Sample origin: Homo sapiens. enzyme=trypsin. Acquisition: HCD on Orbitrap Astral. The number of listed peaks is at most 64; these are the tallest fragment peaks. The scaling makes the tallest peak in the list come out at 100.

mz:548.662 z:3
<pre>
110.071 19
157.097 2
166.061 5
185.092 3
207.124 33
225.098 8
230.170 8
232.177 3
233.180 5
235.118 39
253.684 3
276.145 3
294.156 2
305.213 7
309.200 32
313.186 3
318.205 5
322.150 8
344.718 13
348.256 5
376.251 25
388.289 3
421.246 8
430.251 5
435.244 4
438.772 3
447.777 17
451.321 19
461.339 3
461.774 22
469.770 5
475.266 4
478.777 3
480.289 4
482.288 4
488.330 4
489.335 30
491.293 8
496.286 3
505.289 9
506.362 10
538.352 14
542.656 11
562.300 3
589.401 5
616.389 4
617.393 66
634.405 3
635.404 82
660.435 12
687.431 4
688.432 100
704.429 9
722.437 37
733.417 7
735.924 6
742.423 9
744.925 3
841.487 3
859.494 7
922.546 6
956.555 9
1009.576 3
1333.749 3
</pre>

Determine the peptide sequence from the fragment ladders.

The precursor at m/z 548.662 with charge 3+ has a neutral mass of 1642.964 Da.

The y ladder begins at 19.018 (water plus a proton) and is read from the C-terminus:
y1 451.321: +432.303 = K(+304.21)
y2 538.352: +87.031 = S
y3 635.404: +97.052 = P
y4 722.437: +87.033 = S
y5 859.494: +137.057 = H
y6 956.555: +97.061 = P
Last y ion to whole peptide (MH+): 687.42 = a gap that this step does not resolve

b ladder from the N-terminus, baseline proton = 1.007:
b1 376.251: +375.244 = A with the terminal +304.21
b2 489.335: +113.084 = L/I
b3 617.393: +128.058 = Q
b4 688.432: +71.039 = A
b6 922.546: +234.114 = possibly A + Y, or F + S, or H + P
b7 1009.576: +87.030 = S
From the final b ion to the full peptide (MH+, water subtracted): 616.38 = a gap that this step does not resolve

The matching peptide is [TMTpro]-ALQAPHSPSK[TMTpro]; 1642.965 Da is its calculated mass. Caveat: nothing in these steps tells L from I.

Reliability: 99%
Fragment ions: y1 = 451.32; y2 = 538.35; y3 = 635.40; y3++ = 318.21; y4 = 722.44; y5 = 859.49; y5++ = 430.25; y6 = 956.56; y6++ = 478.78; b1 = 376.25; b2 = 489.34; b3 = 617.39; b4 = 688.43; b6 = 922.55; b6++ = 461.77; b7 = 1009.58; b7++ = 505.29; y3-H2O++ = 309.20; y4-H2O = 704.43; y5-H2O = 841.49; y5-H2O++ = 421.25; y6-H2O++ = 469.77; b7-H2O++ = 496.29; a1 = 348.26; a2 = 461.34; a3 = 589.40; a4 = 660.44; parent-H2O+++ = 542.66; int. SP-CO = 157.10; int. SP = 185.09; int. PH-CO = 207.12; int. HS = 225.10; int. PH = 235.12; int. LQA = 313.19; int. PHS = 322.15; Imm-H = 110.07; cleaved tag = 305.21